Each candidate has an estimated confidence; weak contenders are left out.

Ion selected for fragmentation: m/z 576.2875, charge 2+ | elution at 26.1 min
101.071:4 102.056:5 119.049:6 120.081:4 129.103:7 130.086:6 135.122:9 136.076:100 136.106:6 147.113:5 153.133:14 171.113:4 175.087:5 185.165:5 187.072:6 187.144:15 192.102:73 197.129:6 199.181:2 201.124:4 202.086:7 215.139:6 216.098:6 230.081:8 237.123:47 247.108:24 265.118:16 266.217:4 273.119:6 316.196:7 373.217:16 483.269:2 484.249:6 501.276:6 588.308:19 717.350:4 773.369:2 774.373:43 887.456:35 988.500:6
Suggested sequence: YTLGESQGYK(+6) (confidence 99%)
Modifications: a heavy SILAC label on K10
Elemental formula: C45[13C]6H76N12O18
Monoisotopic mass: 1150.5602 Da
Mass error: +0.2 ppm
Backbone bonds with an ion: 9 of 9
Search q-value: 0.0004
Source protein: Leukotriene A-4 hydrolase (Lta4h, P24527)
Residues: 74-83
Organism: Mus musculus
Observed mass: 1150.560 Da
Order not shown by the fragments: none
Marked peaks:
- Imm-Q, 101.071
- Imm-E, 102.056
- y1-H2O, 135.122
- Imm-Y, 136.076
- y1-NH3, 136.106
- y1, 153.133
- internal LG, 171.113
- internal GE, 187.072
- internal TL-CO, 187.144
- internal TL-H2O, 197.129
- internal TL, 215.139
- internal SQ, 216.098
- a2, 237.123
- b2-H2O, 247.108
- b2, 265.118
- internal SQG, 273.119
- y2, 316.196
- y3, 373.217
- y4-H2O, 483.269
- y4-NH3, 484.249
- y4, 501.276
- y5, 588.308
- y6, 717.350
- y7, 774.373
- y8, 887.456
- y9, 988.500

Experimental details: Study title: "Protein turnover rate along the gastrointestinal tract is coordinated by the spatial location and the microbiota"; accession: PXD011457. Organism: Mus musculus. Sample conditions: treatment: germ-free. The enzyme used for digestion was trypsin. Method used for fragmentation: HCD.